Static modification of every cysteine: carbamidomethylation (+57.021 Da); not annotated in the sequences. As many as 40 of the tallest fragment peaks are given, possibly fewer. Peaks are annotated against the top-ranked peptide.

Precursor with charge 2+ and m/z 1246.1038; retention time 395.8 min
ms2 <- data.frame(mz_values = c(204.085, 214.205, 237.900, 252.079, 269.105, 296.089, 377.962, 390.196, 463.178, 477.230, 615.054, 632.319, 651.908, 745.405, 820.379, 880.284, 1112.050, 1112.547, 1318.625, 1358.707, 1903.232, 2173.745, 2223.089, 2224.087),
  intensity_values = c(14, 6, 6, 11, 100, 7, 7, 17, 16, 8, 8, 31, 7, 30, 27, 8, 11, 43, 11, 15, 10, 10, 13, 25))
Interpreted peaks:
390.196	y3
632.319	y5
745.405	y6
1358.707	y12
2223.089	y20
1112.050	y20²⁺
269.105	b2
463.178	int PSYD
2224.087	y20 isotope
Ranking:
- MHPSYDTSTLSNDIAIIELNEK (about even)

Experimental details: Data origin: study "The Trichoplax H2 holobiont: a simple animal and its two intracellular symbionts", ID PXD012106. Derived from Trichoplax sp. H2. The sample: material: whole animals. Protease: trypsin. Measured on Q Exactive (HCD).